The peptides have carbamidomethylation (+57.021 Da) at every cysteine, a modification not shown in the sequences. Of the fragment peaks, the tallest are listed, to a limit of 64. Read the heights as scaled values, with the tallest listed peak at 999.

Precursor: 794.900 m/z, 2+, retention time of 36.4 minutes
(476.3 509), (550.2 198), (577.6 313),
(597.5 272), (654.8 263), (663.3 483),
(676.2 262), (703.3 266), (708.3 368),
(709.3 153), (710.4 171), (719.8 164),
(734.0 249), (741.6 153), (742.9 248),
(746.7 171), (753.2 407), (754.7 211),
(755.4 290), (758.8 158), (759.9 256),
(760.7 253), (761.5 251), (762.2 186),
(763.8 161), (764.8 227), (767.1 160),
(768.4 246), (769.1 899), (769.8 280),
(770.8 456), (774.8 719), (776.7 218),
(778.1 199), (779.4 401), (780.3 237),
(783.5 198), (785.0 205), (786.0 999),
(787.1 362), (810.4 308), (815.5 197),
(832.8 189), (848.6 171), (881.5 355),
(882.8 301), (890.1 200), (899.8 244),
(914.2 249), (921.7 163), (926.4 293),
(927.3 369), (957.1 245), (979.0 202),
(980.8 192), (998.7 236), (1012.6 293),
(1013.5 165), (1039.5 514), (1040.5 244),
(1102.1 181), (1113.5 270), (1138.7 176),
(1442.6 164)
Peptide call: ADTYVIFAMTDITK, 99%
Modifications: none
Formula: C72H113N15O23S
Intensity explained: 36%
Cleavages seen: 8 of 13
Marked peaks:
(476.3 509) y4+, (550.2 198) b5+, (577.6 313) y5+,
(597.5 272) unknown, (654.8 263) unknown, (663.3 483) b6+,
(676.2 262) unknown, (703.3 266) unknown, (708.3 368) y6+,
(709.3 153) y6+ isotope, (710.4 171) unknown, (719.8 164) unknown,
(734.0 249) unknown, (741.6 153) unknown, (742.9 248) unknown,
(746.7 171) unknown, (753.2 407) unknown, (754.7 211) unknown,
(755.4 290) unknown, (758.8 158) unknown, (759.9 256) unknown,
(760.7 253) unknown, (761.5 251) unknown, (762.2 186) unknown,
(763.8 161) unknown, (764.8 227) unknown, (767.1 160) unknown,
(768.4 246) unknown, (769.1 899) unknown, (769.8 280) unknown,
(770.8 456) unknown, (774.8 719) unknown, (776.7 218) unknown,
(778.1 199) unknown, (779.4 401) y7+, (780.3 237) y7+ isotope,
(783.5 198) unknown, (785.0 205) unknown, (786.0 999) precursor-H2O++,
(787.1 362) unknown, (810.4 308) b7+, (815.5 197) unknown,
(832.8 189) unknown, (848.6 171) unknown, (881.5 355) b8+,
(882.8 301) unknown, (890.1 200) unknown, (899.8 244) unknown,
(914.2 249) unknown, (921.7 163) unknown, (926.4 293) y8+,
(927.3 369) unknown, (957.1 245) unknown, (979.0 202) unknown,
(980.8 192) unknown, (998.7 236) unknown, (1012.6 293) b9+,
(1013.5 165) b9+ isotope, (1039.5 514) y9+, (1040.5 244) y9+ isotope,
(1102.1 181) unknown, (1113.5 270) b10+, (1138.7 176) y10+,
(1442.6 164) b13+

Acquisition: The sample was prepared from Eubacterium limosum. Conditions of this sample: strain: ATCC 8486; genome: CP019962.1; material: cells; treatment: gamma-butyrobetaine as growth substrate; dose: 50 mM; medium: defined anaerobic low salt medium. Protease: trypsin. Instrument for these spectra: Orbitrap Fusion. Fragment m/z values are accurate only to about 0.5.